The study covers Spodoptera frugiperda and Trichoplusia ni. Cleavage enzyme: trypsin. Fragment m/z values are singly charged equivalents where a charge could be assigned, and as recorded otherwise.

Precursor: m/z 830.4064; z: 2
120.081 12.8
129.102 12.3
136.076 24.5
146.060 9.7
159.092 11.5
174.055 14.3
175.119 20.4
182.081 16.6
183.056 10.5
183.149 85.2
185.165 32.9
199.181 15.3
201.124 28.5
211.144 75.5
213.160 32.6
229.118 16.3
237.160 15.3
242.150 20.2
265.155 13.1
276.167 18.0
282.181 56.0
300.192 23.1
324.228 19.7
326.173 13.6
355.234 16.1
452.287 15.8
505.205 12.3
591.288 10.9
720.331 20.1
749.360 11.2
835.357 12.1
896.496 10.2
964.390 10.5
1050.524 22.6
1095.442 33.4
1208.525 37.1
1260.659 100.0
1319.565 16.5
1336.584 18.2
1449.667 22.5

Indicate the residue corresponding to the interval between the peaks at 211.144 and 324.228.
The spacing comes out at 113.084. That corresponds to leucine or isoleucine (L/I), residue mass 113.084.

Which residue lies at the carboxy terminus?
R, arginine.

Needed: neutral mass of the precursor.
Evaluating 2 × (m/z − 1.00728) gives 1658.798 Da.

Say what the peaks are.
175.119,y1 +R
276.167,y2 +T
591.288,y4 +WE
720.331,y5 +E
835.357,y6 +D
1095.442,y8 +ME
1208.525,y9 +L
1336.584,y10 +Q
1449.667,y11 +L
211.144,b2 +PL
324.228,b3 +L
452.287,b4 +Q
1319.565,y10-NH3
183.149,a2
242.150,internal LQ
355.234,internal LLQ
159.092,immonium W

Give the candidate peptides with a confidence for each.
1) PLLQLMEDEWETR (99%)